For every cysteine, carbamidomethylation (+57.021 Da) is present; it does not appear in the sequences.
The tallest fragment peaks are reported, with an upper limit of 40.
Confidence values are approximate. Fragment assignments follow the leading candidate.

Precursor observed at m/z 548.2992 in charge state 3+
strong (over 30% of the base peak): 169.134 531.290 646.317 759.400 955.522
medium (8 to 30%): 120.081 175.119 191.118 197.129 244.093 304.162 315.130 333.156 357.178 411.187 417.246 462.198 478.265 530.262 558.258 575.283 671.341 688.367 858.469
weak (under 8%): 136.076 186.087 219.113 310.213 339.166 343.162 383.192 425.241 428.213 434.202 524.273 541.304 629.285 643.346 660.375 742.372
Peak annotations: [(175.119, "y1 +R"), (304.162, "y2 +E"), (417.246, "y3 +L"), (531.290, "y4 +N"), (646.317, "y5 +D"), (759.400, "y6 +I"), (858.469, "y7 +V"), (955.522, "y8 +P"), (478.265, "y8(2+)"), (219.113, "b2 +FA"), (333.156, "b3 +N"), (462.198, "b4 +E"), (575.283, "b5 +L"), (688.367, "b6 +L"), (629.285, "y5-NH3"), (742.372, "y6-NH3"), (558.258, "b5-NH3"), (671.341, "b6-NH3"), (191.118, "a2"), (434.202, "a4"), (660.375, "a6"), (169.134, "int. PV-CO"), (186.087, "int. AN"), (197.129, "int. PV"), (244.093, "int. NE"), (310.213, "int. LPV"), (315.130, "int. ANE"), (339.166, "int. NEL-H2O"), (343.162, "int. IDN"), (357.178, "int. NEL"), (425.241, "int. PVID"), (428.213, "int. ANEL"), (120.081, "imm. F")]
Best hit: FANELLPVIDNLER (99%)
Mods: none
Calculated mass: 1641.8726 Da
Precursor error: +1.9 ppm
Cleavages seen: 12 of 13
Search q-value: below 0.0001
Protein: Protein GrpE (grpE, Q7N1U7)
Taxon: Photorhabdus laumondii
Neutral mass: 1641.876 Da
Stretches of unproven order: F1-A2

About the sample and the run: The biological source of the sample is Photorhabdus laumondii. Digest: trypsin. Data acquired on Q Exactive.